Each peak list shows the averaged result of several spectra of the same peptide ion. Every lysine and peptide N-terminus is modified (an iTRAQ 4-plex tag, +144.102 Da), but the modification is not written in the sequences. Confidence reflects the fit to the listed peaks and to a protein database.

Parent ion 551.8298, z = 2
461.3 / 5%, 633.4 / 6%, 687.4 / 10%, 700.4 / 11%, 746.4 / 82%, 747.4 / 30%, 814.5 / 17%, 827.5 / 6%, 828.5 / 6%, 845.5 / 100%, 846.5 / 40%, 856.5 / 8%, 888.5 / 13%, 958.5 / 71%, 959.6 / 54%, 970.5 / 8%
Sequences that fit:
* LVNMLVNR, 0.90
Modifications: only the fixed ones; Cleavages seen: 3 of 7; Protein match: Small ribosomal subunit protein uS7cz/uS7cy (rps7-A, P61841); Protein positions: 22-29; Stretches of unproven order: N3-V6, N7-R8
What each peak is:
461.3 / 5% none, 633.4 / 6% none, 687.4 / 10% a5, 700.4 / 11% none, 746.4 / 82% y6, 747.4 / 30% y6 M+1, 814.5 / 17% b6, 827.5 / 6% y7-H2O, 828.5 / 6% y7-NH3, 845.5 / 100% y7, 846.5 / 40% y7 M+1, 856.5 / 8% none, 888.5 / 13% none, 958.5 / 71% none, 959.6 / 54% none, 970.5 / 8% none

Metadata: Source organism: Arabidopsis thaliana. Fragmentation: CID. MS2 resolution: low (0.5 m/z tolerance).